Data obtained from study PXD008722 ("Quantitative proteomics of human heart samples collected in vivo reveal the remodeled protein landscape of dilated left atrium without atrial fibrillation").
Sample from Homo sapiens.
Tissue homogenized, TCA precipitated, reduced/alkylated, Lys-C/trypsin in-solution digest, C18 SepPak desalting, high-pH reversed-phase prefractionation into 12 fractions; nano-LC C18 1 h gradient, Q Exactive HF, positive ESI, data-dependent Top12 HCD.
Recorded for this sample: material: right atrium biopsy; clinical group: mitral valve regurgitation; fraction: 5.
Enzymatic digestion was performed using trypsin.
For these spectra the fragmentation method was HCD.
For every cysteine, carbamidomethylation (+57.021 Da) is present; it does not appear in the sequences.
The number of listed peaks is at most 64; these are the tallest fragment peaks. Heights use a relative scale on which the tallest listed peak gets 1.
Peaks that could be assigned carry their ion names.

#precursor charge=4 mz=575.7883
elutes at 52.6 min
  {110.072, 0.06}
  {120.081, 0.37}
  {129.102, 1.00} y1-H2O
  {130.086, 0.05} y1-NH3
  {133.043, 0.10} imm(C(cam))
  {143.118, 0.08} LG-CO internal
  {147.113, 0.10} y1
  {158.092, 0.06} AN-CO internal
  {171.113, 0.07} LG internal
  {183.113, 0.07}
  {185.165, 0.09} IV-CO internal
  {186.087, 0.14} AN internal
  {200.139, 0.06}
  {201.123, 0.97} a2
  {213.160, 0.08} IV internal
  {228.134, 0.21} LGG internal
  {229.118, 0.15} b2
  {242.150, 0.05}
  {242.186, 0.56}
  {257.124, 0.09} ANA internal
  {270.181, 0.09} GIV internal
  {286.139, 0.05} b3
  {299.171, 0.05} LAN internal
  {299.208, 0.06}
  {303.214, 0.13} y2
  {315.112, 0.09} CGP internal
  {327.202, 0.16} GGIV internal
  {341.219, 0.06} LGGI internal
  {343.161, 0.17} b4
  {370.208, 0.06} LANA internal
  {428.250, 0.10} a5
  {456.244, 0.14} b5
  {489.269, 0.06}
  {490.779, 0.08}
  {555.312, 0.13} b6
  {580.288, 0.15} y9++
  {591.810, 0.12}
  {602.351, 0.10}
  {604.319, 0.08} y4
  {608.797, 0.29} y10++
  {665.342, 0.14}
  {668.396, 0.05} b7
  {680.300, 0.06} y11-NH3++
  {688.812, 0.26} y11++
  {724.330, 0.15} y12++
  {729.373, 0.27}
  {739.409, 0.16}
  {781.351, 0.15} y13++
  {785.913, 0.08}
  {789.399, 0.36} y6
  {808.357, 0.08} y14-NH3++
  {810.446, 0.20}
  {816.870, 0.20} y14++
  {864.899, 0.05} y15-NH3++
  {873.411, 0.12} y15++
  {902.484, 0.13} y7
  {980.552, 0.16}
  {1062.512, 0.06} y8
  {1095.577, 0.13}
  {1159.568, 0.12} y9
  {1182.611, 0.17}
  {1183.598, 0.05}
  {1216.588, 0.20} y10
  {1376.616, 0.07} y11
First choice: DLGGIVLANACGPCIGQWDRK
Certainty: 0.99
Elemental formula: C98H158N30O30S2
Bonds covered: 17 of 20
From protein: Aconitate hydratase, mitochondrial (ACO2, Q99798)
Location: 438-458
Protein's organism: Homo sapiens
Neutral mass: 2299.124 Da
Order not fixed by the main ion series: D1-L2, G16-Q17, W18-D19